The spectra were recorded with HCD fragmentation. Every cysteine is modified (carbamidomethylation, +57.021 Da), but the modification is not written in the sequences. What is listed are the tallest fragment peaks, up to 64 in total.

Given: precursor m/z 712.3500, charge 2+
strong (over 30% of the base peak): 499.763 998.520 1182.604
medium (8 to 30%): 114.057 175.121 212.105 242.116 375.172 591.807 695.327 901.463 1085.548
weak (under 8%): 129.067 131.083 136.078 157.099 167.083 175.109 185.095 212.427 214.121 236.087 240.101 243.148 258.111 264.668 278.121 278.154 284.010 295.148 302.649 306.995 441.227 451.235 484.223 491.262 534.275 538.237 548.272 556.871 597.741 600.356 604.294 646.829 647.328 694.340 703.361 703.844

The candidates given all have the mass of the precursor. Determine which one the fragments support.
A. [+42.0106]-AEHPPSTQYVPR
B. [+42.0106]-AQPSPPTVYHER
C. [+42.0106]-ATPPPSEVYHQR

The answer is B, [+42.0106]-AQPSPPTVYHER.

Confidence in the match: 0.90
Annotated peaks: 175.121 = y1 +R; 441.227 = y3 +HE; 604.294 = y4 +Y; 703.361 = y5 +V; 901.463 = y7 +PT; 451.235 = y7^2+; 998.520 = y8 +P; 499.763 = y8^2+; 1085.548 = y9 +S; 1182.604 = y10 +P; 591.807 = y10^2+; 114.057 = b1 +[+42.0106]-A; 242.116 = b2 +Q; 534.275 = y9-18^2+; 646.829 = y11-18^2+; 647.328 = y11-17^2+; 214.121 = a2; 703.844 = precursor-17^2+; 157.099 = internal-PS-28; 167.083 = internal-PS-18; 185.095 = internal-PS; 136.078 = Imm-Y